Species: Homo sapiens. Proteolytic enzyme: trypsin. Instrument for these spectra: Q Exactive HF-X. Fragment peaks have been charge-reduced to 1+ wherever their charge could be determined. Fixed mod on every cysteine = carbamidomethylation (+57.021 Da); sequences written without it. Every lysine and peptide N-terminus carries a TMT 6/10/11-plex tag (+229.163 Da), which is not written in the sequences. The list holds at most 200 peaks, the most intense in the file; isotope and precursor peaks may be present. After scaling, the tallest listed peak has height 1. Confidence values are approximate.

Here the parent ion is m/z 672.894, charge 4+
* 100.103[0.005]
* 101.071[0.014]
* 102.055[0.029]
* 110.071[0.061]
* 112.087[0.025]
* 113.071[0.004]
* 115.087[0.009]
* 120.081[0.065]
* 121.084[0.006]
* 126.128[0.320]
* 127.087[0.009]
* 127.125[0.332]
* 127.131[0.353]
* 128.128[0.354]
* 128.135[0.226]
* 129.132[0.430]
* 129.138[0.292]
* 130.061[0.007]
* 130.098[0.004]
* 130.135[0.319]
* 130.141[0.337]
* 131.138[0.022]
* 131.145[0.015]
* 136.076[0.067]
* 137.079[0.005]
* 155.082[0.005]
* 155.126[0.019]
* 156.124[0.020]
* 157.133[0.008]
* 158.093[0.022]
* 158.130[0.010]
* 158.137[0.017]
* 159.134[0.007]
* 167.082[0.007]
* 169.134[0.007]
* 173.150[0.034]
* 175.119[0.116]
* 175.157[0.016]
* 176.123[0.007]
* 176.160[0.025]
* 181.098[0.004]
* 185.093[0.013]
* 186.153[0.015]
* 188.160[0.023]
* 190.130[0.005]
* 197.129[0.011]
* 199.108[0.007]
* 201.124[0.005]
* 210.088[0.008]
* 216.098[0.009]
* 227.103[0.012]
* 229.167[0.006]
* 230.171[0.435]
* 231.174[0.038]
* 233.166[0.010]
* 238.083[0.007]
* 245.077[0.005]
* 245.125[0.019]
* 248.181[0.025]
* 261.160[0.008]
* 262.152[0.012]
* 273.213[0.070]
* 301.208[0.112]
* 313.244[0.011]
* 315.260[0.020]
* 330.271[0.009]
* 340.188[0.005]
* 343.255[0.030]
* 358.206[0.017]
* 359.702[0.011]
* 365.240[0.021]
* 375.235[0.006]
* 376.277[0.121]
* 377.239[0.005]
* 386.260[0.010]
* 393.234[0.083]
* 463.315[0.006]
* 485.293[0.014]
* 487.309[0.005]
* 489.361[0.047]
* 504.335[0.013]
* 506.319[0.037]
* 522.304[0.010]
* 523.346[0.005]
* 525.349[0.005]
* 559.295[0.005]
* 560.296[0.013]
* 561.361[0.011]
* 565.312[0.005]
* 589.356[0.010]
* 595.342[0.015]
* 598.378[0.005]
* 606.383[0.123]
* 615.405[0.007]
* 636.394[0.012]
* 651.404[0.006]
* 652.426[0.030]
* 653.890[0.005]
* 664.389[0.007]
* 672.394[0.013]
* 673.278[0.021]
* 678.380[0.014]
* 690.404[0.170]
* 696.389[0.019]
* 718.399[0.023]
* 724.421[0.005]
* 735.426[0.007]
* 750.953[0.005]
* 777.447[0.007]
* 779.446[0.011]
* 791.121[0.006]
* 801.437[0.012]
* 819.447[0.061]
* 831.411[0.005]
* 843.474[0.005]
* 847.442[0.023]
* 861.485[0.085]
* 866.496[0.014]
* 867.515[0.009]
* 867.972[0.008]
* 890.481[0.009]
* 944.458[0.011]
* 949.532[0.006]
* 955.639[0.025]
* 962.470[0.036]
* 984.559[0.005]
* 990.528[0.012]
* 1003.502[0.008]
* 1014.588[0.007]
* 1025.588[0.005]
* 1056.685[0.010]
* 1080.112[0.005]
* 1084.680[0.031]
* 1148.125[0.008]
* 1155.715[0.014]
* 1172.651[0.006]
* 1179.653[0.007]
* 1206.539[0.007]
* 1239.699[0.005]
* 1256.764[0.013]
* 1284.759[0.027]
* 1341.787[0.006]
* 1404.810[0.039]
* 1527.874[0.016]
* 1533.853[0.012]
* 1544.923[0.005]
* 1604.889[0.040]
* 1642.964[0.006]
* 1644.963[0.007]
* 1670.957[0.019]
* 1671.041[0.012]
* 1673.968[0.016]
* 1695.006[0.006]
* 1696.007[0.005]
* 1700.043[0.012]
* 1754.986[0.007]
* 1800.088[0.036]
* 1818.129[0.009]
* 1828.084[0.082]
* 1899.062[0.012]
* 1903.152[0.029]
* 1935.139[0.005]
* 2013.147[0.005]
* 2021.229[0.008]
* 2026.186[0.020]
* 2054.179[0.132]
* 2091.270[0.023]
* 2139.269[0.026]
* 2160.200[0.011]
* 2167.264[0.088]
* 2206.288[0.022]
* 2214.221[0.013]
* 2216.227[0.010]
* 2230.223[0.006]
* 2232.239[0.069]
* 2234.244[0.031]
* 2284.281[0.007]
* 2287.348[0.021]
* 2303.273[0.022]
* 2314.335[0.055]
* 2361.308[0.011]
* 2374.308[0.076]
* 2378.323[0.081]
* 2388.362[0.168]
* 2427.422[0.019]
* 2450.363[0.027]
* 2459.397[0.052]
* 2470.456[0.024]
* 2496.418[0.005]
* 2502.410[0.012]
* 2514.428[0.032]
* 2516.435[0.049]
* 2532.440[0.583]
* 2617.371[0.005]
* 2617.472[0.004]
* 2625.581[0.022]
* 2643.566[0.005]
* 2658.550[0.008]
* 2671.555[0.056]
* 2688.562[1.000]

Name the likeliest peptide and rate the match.
APSLKEAEGKEPELFLSR (prob. 0.99)

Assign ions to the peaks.
102.055 [E immonium] | 112.087 [R-NH3 immonium] | 120.081 [F immonium] | 121.084 [F immonium M+1] | 126.128 [tag reporter] | 127.125 [tag reporter] | 127.131 [tag reporter] | 128.128 [tag reporter] | 128.135 [tag reporter] | 129.132 [tag reporter] | 129.138 [tag reporter] | 130.135 [tag reporter] | 130.141 [tag reporter] | 131.138 [tag reporter] | 131.145 [tag reporter] | 158.093 [y1-NH3] | 175.119 [y1] | 176.123 [y1 M+1] | 230.171 [cleaved tag] | 231.174 [cleaved tag M+1] | 245.125 [y2-NH3] | 262.152 [y2] | 273.213 [a1] | 301.208 [b1] | 340.188 [PEL internal] | 358.206 [y3-NH3] | 375.235 [y3] | 485.293 [b3] | 522.304 [y4] | 598.378 [b4] | 735.426 [y15+++] | 843.474 [y7-H2O] | 861.485 [y7] | 955.639 [b5] | 990.528 [y8] | 1056.685 [a6] | 1084.680 [b6] | 1155.715 [b7] | 1256.764 [a8] | 1284.759 [b8] | 1341.787 [b9] | 1404.810 [y10] | 1533.853 [y11] | 1604.889 [y12] | 1800.088 [a11] | 1828.084 [b11] | 2026.186 [a13] | 2054.179 [b13] | 2139.269 [a14] | 2167.264 [b14] | 2314.335 [b15] | 2388.362 [y17] | 2427.422 [b16] | 2496.418 [b17-H2O] | 2514.428 [b17] | 2688.562 [p]

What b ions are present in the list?
b1, b3, b4, b5, b6, b7, b8, b9, b11, b13, b14, b15, b16 and b17.